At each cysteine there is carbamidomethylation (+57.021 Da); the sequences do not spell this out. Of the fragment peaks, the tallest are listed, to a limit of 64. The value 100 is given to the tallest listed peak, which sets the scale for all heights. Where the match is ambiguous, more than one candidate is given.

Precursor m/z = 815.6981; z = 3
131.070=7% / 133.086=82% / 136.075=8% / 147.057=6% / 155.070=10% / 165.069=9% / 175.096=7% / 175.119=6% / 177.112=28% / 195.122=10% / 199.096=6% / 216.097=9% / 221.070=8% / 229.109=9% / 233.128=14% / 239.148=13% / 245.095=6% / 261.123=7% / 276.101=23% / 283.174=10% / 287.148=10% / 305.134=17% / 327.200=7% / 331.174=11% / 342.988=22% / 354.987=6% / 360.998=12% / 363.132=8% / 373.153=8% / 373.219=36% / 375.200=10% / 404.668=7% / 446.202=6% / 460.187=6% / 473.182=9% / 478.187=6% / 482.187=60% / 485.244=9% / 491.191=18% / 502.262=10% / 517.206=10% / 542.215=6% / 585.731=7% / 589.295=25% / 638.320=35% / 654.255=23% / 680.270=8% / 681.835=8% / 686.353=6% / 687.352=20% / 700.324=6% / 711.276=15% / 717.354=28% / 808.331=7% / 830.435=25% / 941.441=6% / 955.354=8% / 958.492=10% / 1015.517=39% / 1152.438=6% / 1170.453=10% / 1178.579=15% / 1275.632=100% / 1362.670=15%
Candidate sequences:
1. M[+15.9949]QSQYGPM[+15.9949]QSPYGQLQSEPTR [0.99]
Precursor error: -0.5 ppm; Precursor neutral mass: 2444.072 Da; Order not shown by the fragments: M1-Q2, M8-Q9, P19-T20
Ion assignments:
136.075,Imm-Y
175.119,y1
216.097,QS internal
233.128,PY-CO internal
245.095,PM[+15.9949] internal
261.123,PY internal
276.101,b2
363.132,b3
373.153,PM[+15.9949]Q internal
373.219,y3
446.202,QYGP internal
460.187,PM[+15.9949]QS internal
473.182,b4-H2O
491.191,b4
502.262,y4
589.295,y5
638.320,y11++
654.255,b5
681.835,y12++
687.352,PYGQLQ internal
700.324,y6-NH3
711.276,b6
717.354,y6
808.331,b7
830.435,y7
958.492,y8
1015.517,y9
1152.438,b10-H2O
1170.453,b10
1178.579,y10
1275.632,y11
1362.670,y12

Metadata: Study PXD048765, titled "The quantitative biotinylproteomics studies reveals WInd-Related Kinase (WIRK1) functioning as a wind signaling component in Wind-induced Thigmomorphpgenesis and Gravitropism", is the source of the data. Sample origin: Arabidopsis thaliana. Conditions of this sample: material: aerial parts; treatment: wind 4 m/s for 5 min; genotype: MKK1-TurboID transgenic. For these measurements the instrument was Orbitrap Fusion Lumos.